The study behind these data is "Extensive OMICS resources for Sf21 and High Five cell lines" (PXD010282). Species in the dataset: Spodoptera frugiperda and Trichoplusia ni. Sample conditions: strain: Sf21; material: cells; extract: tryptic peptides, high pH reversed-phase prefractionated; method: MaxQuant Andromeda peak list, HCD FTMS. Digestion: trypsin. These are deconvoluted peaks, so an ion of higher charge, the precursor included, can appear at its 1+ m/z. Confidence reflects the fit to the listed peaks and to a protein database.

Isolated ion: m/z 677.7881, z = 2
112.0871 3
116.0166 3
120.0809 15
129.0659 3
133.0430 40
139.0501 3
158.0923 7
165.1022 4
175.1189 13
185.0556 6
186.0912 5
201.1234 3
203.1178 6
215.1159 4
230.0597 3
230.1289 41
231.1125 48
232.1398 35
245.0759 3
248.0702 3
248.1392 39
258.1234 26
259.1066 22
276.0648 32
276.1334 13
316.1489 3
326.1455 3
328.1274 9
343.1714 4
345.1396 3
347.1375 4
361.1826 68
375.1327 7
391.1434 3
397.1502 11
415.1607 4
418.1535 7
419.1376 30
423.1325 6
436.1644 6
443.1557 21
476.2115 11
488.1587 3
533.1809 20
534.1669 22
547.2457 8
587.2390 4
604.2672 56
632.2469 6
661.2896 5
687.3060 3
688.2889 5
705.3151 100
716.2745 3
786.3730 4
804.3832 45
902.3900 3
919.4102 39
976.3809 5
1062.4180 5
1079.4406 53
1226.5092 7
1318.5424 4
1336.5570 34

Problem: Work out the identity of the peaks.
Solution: y1 (175.1189), y2 (232.1398), y3 (361.1826), y4 (476.2115), y5 (547.2457), y6 (604.2672), y7 (705.3151), y8 (804.3832), y9 (919.4102), y10 (1079.4406), y11 (1226.5092), b2 (276.1334), b3 (436.1644), y1-NH3 (158.0923), y2-NH3 (215.1159), y3-H2O (343.1714), y6-NH3 (587.2390), y7-H2O (687.3060), y7-NH3 (688.2889), y8-H2O (786.3730), y9-NH3 (902.3900), y10-NH3 (1062.4180), b2-H2O (258.1234), b2-NH3 (259.1066), b3-H2O (418.1535), b3-NH3 (419.1376), b4-H2O (533.1809), b4-NH3 (534.1669), b5-H2O (632.2469), b9-H2O (976.3809), a2 (248.1392), int GA (129.0659), int VT (201.1234), int DE (245.0759), int C[+57.0215]D-CO (248.0702), int C[+57.0215]D (276.0648), int DVT (316.1489), int TGAD (345.1396), int C[+57.0215]DV (375.1327), int FC[+57.0215]D (423.1325), Imm-R-NH3 (112.0871), Imm-F (120.0809), Imm-C(cam) (133.0430)

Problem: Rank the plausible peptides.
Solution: QFC[+57.0215]DVTGADEGR (0.99)